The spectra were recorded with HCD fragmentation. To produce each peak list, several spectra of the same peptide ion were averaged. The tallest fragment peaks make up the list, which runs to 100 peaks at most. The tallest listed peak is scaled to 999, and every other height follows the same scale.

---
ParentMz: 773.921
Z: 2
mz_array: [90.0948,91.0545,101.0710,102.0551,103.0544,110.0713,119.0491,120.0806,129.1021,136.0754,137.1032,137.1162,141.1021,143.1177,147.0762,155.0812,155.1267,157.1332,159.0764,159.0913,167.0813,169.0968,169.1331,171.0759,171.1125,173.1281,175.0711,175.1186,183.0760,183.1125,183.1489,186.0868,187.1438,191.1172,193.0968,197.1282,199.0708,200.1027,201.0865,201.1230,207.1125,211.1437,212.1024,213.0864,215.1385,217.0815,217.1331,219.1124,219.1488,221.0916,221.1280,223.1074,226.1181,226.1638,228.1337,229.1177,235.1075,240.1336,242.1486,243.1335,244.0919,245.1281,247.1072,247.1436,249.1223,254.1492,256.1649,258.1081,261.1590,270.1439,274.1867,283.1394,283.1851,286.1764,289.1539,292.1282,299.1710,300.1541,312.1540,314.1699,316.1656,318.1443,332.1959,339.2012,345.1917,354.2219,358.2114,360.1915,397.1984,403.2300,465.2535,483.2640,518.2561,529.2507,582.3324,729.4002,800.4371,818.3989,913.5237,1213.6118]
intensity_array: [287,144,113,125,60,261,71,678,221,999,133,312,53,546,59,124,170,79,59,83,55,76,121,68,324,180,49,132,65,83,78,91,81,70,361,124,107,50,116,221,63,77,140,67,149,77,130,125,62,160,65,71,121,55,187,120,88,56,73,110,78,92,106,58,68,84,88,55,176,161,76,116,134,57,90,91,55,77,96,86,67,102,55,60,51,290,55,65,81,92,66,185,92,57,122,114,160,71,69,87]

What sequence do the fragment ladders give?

Precursor m/z = 773.921, charge = 2+, neutral mass = 1545.827 Da.

The y series goes from the C-terminus, and its starting value is water plus a proton (19.018):
y1 155.1267: +136.1089 = K(+8.01)
y2 226.1638: +71.0371 = A
y3 283.1851: +57.0213 = G
y4 354.2219: +71.0368 = A
y5 483.2640: +129.0421 = E
y6 582.3324: +99.0684 = V
y7 729.4002: +147.0678 = F
y8 800.4371: +71.0369 = A
y9 913.5237: +113.0866 = L/I
The last y ion falls 633.31 short of MH+, which corresponds to an unread stretch

We read the b series from the N-terminus, starting from a proton (1.007):
b2 171.1125: +170.1052 = a gap, perhaps A + V, or G + L/I
b3 228.1337: +57.0212 = G

Joining the ladders at b 228.1337 and y 913.5237: 406.18 = an unread stretch

These steps get as far as <170.1052>G<406.18>LAFVEAGAK[Label:13C(6)15N(2)], leaving the gaps open. L = Leu or Ile.

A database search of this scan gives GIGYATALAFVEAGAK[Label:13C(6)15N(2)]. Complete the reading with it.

- GI: calculated 170.106, observed 170.1052
- YATA: calculated 406.185, observed 406.18
Calculated mass 1545.828 Da; observed 1545.827 Da.

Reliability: very high
Fragment annotation: y1 (155.1267), y2 (226.1638), y3 (283.1851), y4 (354.2219), y5 (483.2640), y6 (582.3324), y7 (729.4002), y8 (800.4371), y9 (913.5237), b2 (171.1125), b3 (228.1337), y1-H2O (137.1162), y5-H2O (465.2535), a2 (143.1177), int AGA (200.1027), int ALA (256.1649), int EAG (258.1081), int TAL (286.1764), int GYA (292.1282), int VEA (300.1541), int LAF (332.1959), int ALAF (403.2300), imm(E) (102.0551), imm(F) (120.0806), imm(Y) (136.0754)